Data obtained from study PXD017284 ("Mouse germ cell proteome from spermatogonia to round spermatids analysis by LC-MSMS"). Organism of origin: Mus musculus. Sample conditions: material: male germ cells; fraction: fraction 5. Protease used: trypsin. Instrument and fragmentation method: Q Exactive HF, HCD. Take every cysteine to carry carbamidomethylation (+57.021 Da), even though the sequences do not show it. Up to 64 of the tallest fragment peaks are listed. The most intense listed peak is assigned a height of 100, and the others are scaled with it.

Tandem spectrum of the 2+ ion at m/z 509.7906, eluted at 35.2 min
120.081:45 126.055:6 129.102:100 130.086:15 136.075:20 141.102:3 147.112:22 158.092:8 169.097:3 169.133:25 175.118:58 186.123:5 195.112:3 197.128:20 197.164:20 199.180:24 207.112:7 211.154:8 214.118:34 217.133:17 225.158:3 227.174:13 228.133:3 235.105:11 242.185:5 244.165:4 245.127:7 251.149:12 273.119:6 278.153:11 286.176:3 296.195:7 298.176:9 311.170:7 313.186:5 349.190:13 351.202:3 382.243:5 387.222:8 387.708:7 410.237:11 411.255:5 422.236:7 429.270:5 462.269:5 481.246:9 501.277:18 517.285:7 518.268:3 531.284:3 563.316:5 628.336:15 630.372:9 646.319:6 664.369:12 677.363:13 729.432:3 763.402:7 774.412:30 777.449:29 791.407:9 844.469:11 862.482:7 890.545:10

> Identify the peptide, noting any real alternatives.
RVFNIVDR (almost certain)

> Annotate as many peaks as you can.
175.118: y1+, 763.402: y6+, 862.482: y7+, 517.285: b4+, 630.372: b5+, 729.432: b6+, 844.469: b7+, 158.092: y1-NH3+, 273.119: y2-NH3+, 501.277: precursor-NH3++, 120.081: immonium F
Another precursor seems to contribute: KIITTLAMK/2 at m/z 509.82, with 147.112: y1+, 242.185: b2+, 278.153: y2+, 349.190: y3+, 462.269: y4+, 563.316: y5+, 664.369: y6+, 777.449: y7+